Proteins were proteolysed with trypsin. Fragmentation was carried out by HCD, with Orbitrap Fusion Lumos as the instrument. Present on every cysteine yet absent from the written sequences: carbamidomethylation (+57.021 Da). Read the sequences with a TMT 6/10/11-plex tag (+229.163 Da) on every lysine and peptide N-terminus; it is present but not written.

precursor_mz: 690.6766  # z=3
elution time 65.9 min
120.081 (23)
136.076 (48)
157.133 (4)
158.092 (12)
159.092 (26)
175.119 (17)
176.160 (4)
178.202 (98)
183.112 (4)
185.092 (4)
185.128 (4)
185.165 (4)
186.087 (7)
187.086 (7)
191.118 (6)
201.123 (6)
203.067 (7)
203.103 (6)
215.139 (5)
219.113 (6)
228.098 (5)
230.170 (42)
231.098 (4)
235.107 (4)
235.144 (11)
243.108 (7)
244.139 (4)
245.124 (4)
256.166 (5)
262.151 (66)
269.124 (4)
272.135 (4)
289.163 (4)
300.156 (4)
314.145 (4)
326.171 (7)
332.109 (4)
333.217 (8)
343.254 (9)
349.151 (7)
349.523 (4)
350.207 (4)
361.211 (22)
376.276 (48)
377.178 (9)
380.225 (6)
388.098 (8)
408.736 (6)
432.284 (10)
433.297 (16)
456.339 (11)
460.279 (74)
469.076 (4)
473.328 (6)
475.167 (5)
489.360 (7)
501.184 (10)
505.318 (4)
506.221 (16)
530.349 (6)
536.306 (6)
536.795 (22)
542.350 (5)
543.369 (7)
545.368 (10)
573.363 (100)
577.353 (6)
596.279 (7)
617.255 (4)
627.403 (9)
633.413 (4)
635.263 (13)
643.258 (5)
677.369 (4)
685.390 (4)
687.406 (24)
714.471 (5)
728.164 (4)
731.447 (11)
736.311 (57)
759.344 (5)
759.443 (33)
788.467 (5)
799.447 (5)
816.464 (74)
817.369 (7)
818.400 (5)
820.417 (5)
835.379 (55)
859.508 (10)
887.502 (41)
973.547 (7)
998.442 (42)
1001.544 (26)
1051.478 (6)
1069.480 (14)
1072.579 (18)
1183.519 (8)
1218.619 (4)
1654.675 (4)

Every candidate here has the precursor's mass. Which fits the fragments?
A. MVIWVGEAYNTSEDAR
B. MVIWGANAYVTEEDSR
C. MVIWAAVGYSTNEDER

B, i.e. MVIWGANAYVTEEDSR.

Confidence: 99%
Annotation: 175.119 y1, 262.151 y2, 377.178 y3, 506.221 y4, 635.263 y5, 736.311 y6, 835.379 y7, 998.442 y8, 1069.480 y9, 1183.519 y10, 361.211 b1, 460.279 b2, 573.363 b3, 759.443 b4, 816.464 b5, 887.502 b6, 1001.544 b7, 1072.579 b8, 158.092 y1-NH3, 244.139 y2-H2O, 245.124 y2-NH3, 617.255 y5-H2O, 817.369 y7-H2O, 1051.478 y9-H2O, 1218.619 b9-NH3, 333.217 a1, 432.284 a2, 545.368 a3, 731.447 a4, 788.467 a5, 859.508 a6, 973.547 a7, 183.112 VT-H2O internal, 186.087 AN internal, 201.123 VT internal, 203.067 DS internal, 203.103 TE-CO internal, 231.098 TE internal, 235.107 AY internal, 243.108 GAN internal, 314.145 GANA internal, 332.109 EDS internal, 349.151 NAY internal, 475.167 TEED internal, 136.076 immonium Y, 159.092 immonium W, 230.170 cleaved tag